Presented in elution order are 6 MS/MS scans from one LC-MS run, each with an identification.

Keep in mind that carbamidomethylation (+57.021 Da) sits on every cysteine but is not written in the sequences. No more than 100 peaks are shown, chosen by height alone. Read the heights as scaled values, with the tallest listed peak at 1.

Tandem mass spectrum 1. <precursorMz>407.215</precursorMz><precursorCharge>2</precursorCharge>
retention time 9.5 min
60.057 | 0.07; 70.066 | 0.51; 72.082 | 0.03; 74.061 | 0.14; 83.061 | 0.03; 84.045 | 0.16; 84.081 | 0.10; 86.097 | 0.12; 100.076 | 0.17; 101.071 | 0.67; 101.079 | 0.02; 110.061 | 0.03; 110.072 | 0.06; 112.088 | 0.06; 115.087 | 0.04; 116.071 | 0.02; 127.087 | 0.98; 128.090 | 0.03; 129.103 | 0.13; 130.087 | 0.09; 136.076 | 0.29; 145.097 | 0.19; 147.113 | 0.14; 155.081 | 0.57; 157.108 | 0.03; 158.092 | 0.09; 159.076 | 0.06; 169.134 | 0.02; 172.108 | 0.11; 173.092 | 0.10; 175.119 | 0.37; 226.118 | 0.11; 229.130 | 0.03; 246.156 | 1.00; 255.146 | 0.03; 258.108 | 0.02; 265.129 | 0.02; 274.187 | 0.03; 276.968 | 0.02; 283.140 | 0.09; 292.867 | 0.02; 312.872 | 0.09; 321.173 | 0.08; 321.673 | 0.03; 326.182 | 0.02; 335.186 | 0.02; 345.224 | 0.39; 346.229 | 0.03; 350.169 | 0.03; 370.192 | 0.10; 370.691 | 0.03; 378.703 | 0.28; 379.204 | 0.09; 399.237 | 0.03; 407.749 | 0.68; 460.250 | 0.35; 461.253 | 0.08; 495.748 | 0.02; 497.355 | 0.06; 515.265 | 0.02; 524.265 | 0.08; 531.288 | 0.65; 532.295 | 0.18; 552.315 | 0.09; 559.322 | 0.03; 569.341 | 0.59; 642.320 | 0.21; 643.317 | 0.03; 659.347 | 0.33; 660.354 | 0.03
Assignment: GPQADAVR - almost certain, 99%
Matched intensity: 58%
Peak assignments: imm. P (70.066), imm. V (72.082), imm. Q-NH3 (84.045), imm. Q (101.071), imm. R-NH3 (112.088), a2 (127.087), a2 iso1 (128.090), b2 (155.081), y1-H2O (157.108), y1-NH3 (158.092), y1 (175.119), int(PQ) (226.118), a3 (255.146), int(ADA) (258.108), b3-H2O (265.129), y2 (274.187), b3 (283.140), y6-H2O 2+ (321.173), y6-H2O 2+ iso1 (321.673), y3 (345.224), y3 iso1 (346.229), y7-NH3 2+ (370.192), y7-NH3 2+ iso1 (370.691), y7 2+ (378.703), y7 2+ iso1 (379.204), y4 (460.250), y4 iso1 (461.253), y5 (531.288), y5 iso1 (532.295), y6-NH3 (642.320), y6-NH3 iso1 (643.317), y6 (659.347), y6 iso1 (660.354)

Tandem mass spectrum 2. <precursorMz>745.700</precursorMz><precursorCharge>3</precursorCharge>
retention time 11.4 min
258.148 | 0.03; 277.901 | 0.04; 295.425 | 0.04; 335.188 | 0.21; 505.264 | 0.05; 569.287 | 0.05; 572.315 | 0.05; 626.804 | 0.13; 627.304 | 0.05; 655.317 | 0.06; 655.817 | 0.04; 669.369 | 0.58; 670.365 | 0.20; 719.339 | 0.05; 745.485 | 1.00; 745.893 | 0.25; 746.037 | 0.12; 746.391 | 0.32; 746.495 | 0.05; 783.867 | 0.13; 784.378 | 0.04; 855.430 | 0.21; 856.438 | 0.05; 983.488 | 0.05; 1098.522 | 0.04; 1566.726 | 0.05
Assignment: AAGGKRPAGGADGADGAGEPGPTAAR - highly likely, 90%
Matched intensity: 47%
Peak assignments: y5 2+ (258.148), y7 2+ (335.188), b12 2+ (505.264), b14 2+ (569.287), y6 (572.315), b15 2+ (626.804), b15 2+ iso1 (627.304), b16 2+ (655.317), b16 2+ iso1 (655.817), y7 (669.369), b18 2+ (719.339), b19 2+ (783.867), y9 (855.430), y9 iso1 (856.438), y11 (983.488), y12 (1098.522), b19 (1566.726)

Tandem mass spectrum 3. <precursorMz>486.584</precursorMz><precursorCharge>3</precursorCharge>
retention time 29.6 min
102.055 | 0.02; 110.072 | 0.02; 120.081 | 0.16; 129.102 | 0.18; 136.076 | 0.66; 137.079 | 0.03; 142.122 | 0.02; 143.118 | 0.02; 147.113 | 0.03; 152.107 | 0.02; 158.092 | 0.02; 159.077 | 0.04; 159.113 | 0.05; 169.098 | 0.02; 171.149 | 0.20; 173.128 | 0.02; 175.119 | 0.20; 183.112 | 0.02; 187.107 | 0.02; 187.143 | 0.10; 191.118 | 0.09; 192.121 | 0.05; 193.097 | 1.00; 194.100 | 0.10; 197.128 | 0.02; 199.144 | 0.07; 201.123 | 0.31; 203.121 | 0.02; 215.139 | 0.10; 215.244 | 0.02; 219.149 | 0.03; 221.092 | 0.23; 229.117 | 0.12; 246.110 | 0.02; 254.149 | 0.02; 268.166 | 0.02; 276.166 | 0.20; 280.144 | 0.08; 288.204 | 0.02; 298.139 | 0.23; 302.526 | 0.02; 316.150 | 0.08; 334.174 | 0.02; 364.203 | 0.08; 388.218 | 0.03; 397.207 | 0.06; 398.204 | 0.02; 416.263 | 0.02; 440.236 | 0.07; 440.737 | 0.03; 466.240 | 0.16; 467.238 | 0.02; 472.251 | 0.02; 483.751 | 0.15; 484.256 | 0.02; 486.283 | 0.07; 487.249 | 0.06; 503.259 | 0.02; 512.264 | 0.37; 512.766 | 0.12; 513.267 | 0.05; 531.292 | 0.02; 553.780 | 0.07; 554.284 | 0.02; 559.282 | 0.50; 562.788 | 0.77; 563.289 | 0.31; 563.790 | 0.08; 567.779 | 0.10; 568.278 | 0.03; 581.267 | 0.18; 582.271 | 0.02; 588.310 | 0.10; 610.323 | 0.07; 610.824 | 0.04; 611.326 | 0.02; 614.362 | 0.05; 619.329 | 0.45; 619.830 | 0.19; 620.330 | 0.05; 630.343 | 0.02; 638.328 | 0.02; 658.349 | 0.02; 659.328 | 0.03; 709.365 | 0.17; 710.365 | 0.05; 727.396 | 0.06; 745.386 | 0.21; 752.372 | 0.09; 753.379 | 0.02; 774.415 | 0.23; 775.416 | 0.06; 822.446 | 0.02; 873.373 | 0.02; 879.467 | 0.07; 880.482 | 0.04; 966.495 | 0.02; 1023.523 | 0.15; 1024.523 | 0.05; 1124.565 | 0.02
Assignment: GYLTGSGLKDYQR - almost certain, 99%
Matched intensity: 61%
Peak assignments: imm. Y (136.076), imm. Y iso1 (137.079), y1-NH3 (158.092), int(TG) (159.077), y1 (175.119), int(LT-CO) (187.143), a2 (193.097), a2 iso1 (194.100), int(LT-H2O) (197.128), int(LT) (215.139), b2 (221.092), int(TGS) (246.110), b3 (334.174), y7 2+ (440.236), y7 2+ iso1 (440.737), y3 (466.240), y8 2+ (483.751), y8 2+ iso1 (484.256), y9-H2O 2+ (503.259), y9 2+ (512.264), y9 2+ iso1 (512.766), y9 2+ iso2 (513.267), y10-H2O 2+ (553.780), y10-H2O 2+ iso1 (554.284), y10 2+ (562.788), y10 2+ iso1 (563.289), y10 2+ iso2 (563.790), y4 (581.267), y4 iso1 (582.271), y11-H2O 2+ (610.323), y11-H2O 2+ iso1 (610.824), y11-H2O 2+ iso2 (611.326), y11 2+ (619.329), y11 2+ iso1 (619.830), y11 2+ iso2 (620.330), y5 (709.365), y5 iso1 (710.365), y6 (822.446), y7 (879.467), y8 (966.495), y9 (1023.523), y9 iso1 (1024.523), y10 (1124.565)

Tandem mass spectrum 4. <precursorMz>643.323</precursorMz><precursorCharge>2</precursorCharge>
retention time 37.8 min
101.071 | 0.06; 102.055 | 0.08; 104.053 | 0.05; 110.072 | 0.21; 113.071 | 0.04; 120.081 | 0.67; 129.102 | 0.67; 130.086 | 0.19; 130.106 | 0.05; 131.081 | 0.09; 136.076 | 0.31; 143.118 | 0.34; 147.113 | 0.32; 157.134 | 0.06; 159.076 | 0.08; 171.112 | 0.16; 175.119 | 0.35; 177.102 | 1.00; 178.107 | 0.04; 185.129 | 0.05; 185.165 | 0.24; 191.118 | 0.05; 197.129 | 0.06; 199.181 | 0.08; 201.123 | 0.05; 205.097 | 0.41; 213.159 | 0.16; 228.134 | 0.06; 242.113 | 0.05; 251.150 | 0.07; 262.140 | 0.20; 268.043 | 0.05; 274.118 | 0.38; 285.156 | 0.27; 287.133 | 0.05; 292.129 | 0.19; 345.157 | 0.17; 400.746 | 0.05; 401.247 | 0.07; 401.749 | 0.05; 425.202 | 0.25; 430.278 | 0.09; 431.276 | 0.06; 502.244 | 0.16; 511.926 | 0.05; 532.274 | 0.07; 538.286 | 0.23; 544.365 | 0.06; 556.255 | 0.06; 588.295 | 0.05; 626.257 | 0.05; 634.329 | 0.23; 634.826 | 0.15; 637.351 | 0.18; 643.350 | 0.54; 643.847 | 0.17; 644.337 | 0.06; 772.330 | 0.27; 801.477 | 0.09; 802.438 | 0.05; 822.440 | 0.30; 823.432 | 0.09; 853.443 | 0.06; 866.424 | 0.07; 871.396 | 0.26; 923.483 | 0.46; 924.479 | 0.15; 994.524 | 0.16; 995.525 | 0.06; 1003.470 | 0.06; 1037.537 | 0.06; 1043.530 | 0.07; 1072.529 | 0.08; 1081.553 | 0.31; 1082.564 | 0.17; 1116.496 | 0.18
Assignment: GFSATGQVLYDK - almost certain, 99%
Matched intensity: 61%
Peak assignments: imm. Q (101.071), imm. F (120.081), y1-H2O (129.102), y1-NH3 (130.086), y1-H2O iso1 (130.106), int(SA-CO) (131.081), imm. Y (136.076), y1 (147.113), int(SA) (159.076), a2 (177.102), a2 iso1 (178.107), int(VL-CO) (185.165), b2 (205.097), int(VL) (213.159), int(QV) (228.134), y2 (262.140), b3-H2O (274.118), int(GQV) (285.156), int(TGQ) (287.133), b3 (292.129), b4-H2O (345.157), y3 (425.202), y10-H2O 2+ (532.274), y4 (538.286), y5 (637.351), y7 (822.440), y8 (923.483), y8 iso1 (924.479), y9 (994.524), y9 iso1 (995.525), y10 (1081.553), y10 iso1 (1082.564)

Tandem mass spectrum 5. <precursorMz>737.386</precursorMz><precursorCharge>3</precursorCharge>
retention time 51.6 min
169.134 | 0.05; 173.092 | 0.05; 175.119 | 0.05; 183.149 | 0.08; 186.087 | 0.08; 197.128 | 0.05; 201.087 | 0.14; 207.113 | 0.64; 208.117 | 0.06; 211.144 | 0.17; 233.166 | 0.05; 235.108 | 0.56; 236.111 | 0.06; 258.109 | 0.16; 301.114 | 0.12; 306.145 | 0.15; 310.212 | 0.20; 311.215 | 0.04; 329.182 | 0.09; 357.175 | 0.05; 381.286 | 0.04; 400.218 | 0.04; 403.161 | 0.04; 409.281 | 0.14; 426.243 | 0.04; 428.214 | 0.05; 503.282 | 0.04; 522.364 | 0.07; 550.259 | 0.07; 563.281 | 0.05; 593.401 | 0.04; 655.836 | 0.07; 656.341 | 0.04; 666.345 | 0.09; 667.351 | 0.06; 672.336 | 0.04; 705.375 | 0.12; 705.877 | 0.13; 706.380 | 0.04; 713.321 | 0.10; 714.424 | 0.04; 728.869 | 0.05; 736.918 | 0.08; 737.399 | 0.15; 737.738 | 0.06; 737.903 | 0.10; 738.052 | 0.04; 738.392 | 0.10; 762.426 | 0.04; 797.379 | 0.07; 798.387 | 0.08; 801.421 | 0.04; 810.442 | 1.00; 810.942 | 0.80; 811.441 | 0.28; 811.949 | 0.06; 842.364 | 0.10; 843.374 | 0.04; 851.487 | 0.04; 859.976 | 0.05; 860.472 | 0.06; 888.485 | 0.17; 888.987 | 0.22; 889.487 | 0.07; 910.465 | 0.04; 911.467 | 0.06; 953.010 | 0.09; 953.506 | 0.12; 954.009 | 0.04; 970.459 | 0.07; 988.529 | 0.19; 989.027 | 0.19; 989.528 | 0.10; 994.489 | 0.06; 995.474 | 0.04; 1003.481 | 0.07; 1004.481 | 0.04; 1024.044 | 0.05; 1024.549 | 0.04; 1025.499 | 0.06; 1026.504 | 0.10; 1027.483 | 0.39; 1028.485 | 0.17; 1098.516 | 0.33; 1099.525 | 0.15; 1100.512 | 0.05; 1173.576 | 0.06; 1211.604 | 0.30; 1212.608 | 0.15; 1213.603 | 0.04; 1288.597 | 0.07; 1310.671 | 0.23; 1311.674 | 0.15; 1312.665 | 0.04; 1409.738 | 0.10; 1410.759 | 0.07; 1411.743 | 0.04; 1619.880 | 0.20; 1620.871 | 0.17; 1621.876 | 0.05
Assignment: YAAEGVPLVVLAGKEYGSGSSR - almost certain, 99%
Matched intensity: 80%
Peak assignments: int(VP-CO) (169.134), int(AE-CO) (173.092), y1 (175.119), int(PL-CO) (183.149), int(VP) (197.128), int(AE) (201.087), a2 (207.113), a2 iso1 (208.117), int(PL) (211.144), b2 (235.108), b2 iso1 (236.111), int(AEG) (258.109), b3 (306.145), int(VPL) (310.212), int(VPL) iso1 (311.215), int(AEGV) (357.175), int(VPLV) (409.281), int(PLVVL) (522.364), y6 (550.259), int(PLVVLA) (593.401), y13 2+ (655.836), y13 2+ iso1 (656.341), y14 2+ (705.375), y14 2+ iso1 (705.877), y14 2+ iso2 (706.380), y7 (713.321), b8 (801.421), y16 2+ (810.442), y16 2+ iso1 (810.942), y16 2+ iso2 (811.441), y16 2+ iso3 (811.949), y8 (842.364), y8 iso1 (843.374), y17 2+ (859.976), y17 2+ iso1 (860.472), y18 2+ (888.485), y18 2+ iso1 (888.987), y18 2+ iso2 (889.487), y19 2+ (953.010), y19 2+ iso1 (953.506), y19 2+ iso2 (954.009), y9 (970.459), y20 2+ (988.529), y20 2+ iso1 (989.027), y20 2+ iso2 (989.528), y21 2+ (1024.044), y21 2+ iso1 (1024.549), y10 (1027.483), y10 iso1 (1028.485), y11 (1098.516), y11 iso1 (1099.525), y12 (1211.604), y12 iso1 (1212.608), y12 iso2 (1213.603), y13 (1310.671), y13 iso1 (1311.674), y14 (1409.738), y16 (1619.880), y16 iso1 (1620.871), y16 iso2 (1621.876)

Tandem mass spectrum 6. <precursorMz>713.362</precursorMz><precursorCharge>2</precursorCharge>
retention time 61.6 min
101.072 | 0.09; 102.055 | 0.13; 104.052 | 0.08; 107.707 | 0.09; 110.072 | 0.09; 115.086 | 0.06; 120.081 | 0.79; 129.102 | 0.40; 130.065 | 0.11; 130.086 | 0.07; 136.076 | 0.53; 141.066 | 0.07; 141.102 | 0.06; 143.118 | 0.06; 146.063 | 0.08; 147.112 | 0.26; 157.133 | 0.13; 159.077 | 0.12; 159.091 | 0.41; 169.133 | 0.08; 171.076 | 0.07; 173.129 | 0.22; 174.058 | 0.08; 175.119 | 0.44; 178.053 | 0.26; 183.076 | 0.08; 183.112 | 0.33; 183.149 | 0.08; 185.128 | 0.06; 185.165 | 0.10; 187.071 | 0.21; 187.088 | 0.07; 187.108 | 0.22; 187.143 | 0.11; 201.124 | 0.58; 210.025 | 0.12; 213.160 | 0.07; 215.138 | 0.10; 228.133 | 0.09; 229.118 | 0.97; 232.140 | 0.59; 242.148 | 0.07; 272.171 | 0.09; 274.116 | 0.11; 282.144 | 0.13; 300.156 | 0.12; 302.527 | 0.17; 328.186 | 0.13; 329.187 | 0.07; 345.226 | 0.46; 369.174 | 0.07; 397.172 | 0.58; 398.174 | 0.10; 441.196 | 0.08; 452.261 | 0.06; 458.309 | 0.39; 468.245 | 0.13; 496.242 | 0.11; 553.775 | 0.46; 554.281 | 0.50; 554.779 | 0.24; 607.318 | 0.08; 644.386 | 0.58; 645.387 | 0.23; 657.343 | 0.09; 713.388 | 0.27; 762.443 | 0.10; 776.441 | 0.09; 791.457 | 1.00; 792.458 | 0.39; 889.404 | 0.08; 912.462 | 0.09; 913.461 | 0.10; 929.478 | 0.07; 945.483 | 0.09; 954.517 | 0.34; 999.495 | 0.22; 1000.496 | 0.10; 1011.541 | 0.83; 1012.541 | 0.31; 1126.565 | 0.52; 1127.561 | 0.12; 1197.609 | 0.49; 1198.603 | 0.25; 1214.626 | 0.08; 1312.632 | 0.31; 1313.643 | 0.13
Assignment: LDADGYFWIIGR - almost certain, 99%
Matched intensity: 61%
Peak assignments: imm. F (120.081), imm. Y (136.076), int(DA-CO) (159.077), imm. W (159.091), y1 (175.119), int(DA) (187.071), a2 (201.124), b2 (229.118), y2 (232.140), b3-H2O (282.144), b3 (300.156), y3 (345.226), b4-H2O (397.172), b4-H2O iso1 (398.174), y4 (458.309), y5 (644.386), y5 iso1 (645.387), y6 (791.457), y6 iso1 (792.458), y7 (954.517), y8 (1011.541), y8 iso1 (1012.541), y9 (1126.565), y9 iso1 (1127.561), y10 (1197.609), y10 iso1 (1198.603), y11 (1312.632), y11 iso1 (1313.643)

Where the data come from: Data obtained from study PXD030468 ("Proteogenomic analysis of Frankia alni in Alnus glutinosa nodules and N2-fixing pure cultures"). Sample species: Frankia alni. Proteogenomic comparison of the nitrogen-fixing actinobacterium Frankia alni in symbiosis (Alnus glutinosa root nodules, 21 days after inoculation) with nitrogen-replete pure cultures grown on propionate and ammonium. Proteins were quantified by spectral counting to find those more or less abundant in nodules. Experimental condition: strain: ACN14a. Digestion was done with trypsin. Spectra from Q Exactive HF.